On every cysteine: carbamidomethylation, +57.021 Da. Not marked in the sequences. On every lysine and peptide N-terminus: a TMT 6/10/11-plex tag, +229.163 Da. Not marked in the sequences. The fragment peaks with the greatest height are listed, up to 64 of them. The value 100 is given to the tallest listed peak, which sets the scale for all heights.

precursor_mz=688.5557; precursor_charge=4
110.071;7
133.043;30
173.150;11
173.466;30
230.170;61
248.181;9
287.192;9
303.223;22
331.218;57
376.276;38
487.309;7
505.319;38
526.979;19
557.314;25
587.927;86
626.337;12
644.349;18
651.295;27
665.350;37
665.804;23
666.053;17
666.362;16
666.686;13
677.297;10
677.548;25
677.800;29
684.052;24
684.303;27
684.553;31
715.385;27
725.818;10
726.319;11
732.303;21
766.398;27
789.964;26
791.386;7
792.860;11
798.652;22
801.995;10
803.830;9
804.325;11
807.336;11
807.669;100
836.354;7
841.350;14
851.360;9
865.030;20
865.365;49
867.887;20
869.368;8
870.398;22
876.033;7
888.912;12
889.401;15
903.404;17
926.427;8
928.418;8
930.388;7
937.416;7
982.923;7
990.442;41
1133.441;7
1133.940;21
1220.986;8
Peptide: no confident match

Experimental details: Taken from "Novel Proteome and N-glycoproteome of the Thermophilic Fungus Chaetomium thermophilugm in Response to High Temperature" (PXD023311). The biological source of the sample is Thermochaetoides thermophila. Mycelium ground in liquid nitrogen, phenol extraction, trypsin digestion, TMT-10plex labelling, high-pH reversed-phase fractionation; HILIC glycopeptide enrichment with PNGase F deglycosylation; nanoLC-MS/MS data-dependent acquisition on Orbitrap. Conditions of this sample: strain: CGMCC 3.17990; material: mycelium; medium: CCM medium; time: 3 days growth; temperature: 30, 50 and 55 °C mixed in one TMT set; fraction: 3. Cleaved with trypsin. MS2 spectra: HCD, acquired on Q Exactive Plus.